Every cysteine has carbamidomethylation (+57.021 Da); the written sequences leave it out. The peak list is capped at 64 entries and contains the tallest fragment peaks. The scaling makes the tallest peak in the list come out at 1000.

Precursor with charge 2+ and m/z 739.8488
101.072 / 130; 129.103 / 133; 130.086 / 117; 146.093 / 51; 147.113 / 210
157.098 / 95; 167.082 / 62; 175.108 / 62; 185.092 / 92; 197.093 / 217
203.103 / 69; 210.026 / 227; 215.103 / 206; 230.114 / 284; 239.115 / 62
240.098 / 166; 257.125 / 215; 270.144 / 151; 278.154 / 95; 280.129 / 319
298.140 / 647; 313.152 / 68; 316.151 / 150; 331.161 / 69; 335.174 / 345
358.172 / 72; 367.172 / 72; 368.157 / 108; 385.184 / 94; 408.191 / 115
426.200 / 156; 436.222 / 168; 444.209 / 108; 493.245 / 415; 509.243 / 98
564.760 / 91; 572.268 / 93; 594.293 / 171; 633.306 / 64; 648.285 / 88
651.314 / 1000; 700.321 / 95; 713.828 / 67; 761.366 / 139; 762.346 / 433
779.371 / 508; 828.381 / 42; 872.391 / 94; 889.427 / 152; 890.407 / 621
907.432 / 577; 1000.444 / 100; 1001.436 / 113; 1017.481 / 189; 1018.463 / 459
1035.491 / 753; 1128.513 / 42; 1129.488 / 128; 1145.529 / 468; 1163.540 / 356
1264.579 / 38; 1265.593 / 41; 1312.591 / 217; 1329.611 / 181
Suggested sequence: [Acetyl]-ATTQQQQGTGTGMK
Match confidence: high
Modifications: acetylation on the N-terminus | Precursor error: -0.0 ppm | Explained intensity: 80% | Bonds covered: 12 of 13 | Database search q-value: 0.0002 | Source protein: Uncharacterized protein (ACA1_311650, L8GUI6) | Species: Acanthamoeba castellanii | Neutral mass: 1477.683 Da | Order not shown by the fragments: A1-T2
Interpreted peaks: 147.11 is y1, 278.15 is y2, 335.17 is y3, 436.22 is y4, 493.25 is y5, 594.29 is y6, 651.31 is y7, 779.37 is y8, 907.43 is y9, 1035.49 is y10, 1163.54 is y11, 215.10 is b2, 316.15 is b3, 444.21 is b4, 572.27 is b5, 700.32 is b6, 828.38 is b7, 129.10 is y1-18, 130.09 is y1-17, 633.31 is y7-18, 761.37 is y8-18, 762.35 is y8-17, 889.43 is y9-18, 890.41 is y9-17, 1017.48 is y10-18, 1018.46 is y10-17, 509.24 is y10-18^2+, 1145.53 is y11-18, 197.09 is b2-18, 298.14 is b3-18, 426.20 is b4-18, 175.11 is int. TT-28, 185.09 is int. TT-18, 203.10 is int. TT, 230.11 is int. TQ, 257.13 is int. QQ, 313.15 is int. TTQ-18, 331.16 is int. TTQ, 358.17 is int. TQQ, 385.18 is int. QQQ, 101.07 is Q immonium

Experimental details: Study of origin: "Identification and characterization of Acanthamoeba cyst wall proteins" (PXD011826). Derived from Acanthamoeba castellanii str. Neff. Recorded for this sample: strain: Neff; material: purified mature cyst walls. enzyme=trypsin.